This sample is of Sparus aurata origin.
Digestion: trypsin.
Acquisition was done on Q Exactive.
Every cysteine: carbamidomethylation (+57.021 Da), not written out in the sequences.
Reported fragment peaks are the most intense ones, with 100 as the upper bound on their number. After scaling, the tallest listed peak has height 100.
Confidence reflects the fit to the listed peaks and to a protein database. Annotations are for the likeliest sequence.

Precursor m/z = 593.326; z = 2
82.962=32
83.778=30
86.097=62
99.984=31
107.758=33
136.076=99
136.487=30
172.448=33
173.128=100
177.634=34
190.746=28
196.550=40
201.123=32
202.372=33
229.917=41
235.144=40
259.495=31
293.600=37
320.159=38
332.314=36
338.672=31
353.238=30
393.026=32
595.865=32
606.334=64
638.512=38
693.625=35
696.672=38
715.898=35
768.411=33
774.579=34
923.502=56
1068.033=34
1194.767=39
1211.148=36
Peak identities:
606.334 → y5
923.502 → y8 +GFL
320.159 → b3 +VYG
235.144 → a2
86.097 → Imm-L/I
136.076 → Imm-Y
Best hit: VYGFLFGINR (strong, 90%)
Mods: none
Chemical formula: C58H84N14O13
Share of listed intensity explained: 26%
From protein: Glycine N-acyltransferase-like protein (LOC115596305, A0A671YNK0)
Precursor neutral mass: 1184.637 Da